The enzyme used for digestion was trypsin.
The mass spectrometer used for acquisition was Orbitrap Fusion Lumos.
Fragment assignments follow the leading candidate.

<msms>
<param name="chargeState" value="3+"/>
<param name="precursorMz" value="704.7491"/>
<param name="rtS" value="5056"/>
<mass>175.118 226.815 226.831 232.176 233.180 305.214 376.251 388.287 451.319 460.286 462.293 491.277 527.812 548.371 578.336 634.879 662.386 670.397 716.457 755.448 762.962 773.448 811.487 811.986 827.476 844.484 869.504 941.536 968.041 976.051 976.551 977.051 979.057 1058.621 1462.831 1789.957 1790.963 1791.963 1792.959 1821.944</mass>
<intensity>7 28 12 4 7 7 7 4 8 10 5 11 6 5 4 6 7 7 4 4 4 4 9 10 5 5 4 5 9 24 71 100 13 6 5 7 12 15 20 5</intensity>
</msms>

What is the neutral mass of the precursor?
2111.225 Da; that is (m/z − 1.00728) times 3.

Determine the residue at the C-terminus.
R (arginine).

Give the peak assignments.
175.118 [y1 +R], 460.286 [y4 +ATL], 773.448 [y7 +ALE], 844.484 [y8 +A], 1058.621 [y10 +TL], 811.487 [y12^2+ +K[TMTpro]M], 376.251 [b1 +[TMTpro]-A], 491.277 [b2 +D], 462.293 [b3^2+ +K[TMTpro]], 527.812 [b4^2+ +M], 578.336 [b5^2+ +T], 634.879 [b6^2+ +L], 670.397 [b7^2+ +A], 305.214 [intact tag], 811.986 [y12^2+ M+1]

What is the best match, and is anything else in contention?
{"[TMTpro]-ADK[TMTpro]MTLAALEATLR": "99%"}

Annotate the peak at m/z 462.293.
The annotation at m/z 462.293 is b3^2+, which stands for the first 3 residues (ADK), charge 2+.

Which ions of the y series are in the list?
y1, y4, y7, y8, y10 and y12.